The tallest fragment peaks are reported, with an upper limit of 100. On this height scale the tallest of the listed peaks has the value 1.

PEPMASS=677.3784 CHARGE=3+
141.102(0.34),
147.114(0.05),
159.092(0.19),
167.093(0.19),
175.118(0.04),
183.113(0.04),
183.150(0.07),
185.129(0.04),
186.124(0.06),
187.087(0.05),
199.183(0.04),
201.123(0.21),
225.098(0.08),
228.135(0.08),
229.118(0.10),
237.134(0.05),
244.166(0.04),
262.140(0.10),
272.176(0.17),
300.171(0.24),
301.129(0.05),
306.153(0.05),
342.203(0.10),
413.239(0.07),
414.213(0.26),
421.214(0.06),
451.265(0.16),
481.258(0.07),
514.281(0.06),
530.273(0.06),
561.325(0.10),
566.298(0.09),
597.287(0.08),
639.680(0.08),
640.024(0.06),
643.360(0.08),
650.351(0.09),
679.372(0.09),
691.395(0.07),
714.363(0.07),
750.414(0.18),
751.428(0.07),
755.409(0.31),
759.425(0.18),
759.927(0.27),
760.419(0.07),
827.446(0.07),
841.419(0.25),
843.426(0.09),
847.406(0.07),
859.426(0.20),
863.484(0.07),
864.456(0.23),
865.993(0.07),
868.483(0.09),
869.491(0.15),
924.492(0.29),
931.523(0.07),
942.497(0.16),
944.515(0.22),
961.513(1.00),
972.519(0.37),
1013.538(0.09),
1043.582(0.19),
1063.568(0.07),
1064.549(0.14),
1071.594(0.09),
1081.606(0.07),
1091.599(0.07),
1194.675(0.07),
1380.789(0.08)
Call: IWNVHSVLNVLH[Carbamidomethyl]SLVDK [90%]
Modified residues: carbamidomethylation on H12 | Molecular formula: C93H148N26O25 | Calculated mass: 2029.1109 Da | Error: +1.2 ppm | Share of listed intensity explained: 31% | Source protein: Eukaryotic translation initiation factor 3 subunit L (EIF3L, Q9Y262) | Protein positions: 221-237 | Neutral mass: 2029.113 Da
Peaks accounted for:
m/z 147.114: y1
m/z 262.140: y2
m/z 561.325: y5
m/z 755.409: y6
m/z 868.483: y7
m/z 1081.606: y9
m/z 1194.675: y10
m/z 1380.789: y12
m/z 759.425: y13++
m/z 865.993: y15++
m/z 639.680: y16+++
m/z 300.171: b2
m/z 414.213: b3
m/z 650.351: b5
m/z 1063.568: b9
m/z 942.497: b16++
m/z 750.414: y13-H2O++
m/z 931.523: b8-H2O
m/z 272.176: a2
m/z 159.092: W immonium
m/z 759.927: y13++ M+1

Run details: Organism: Homo sapiens. Protease used: trypsin. How were the spectra acquired? On Q Exactive HF, using HCD.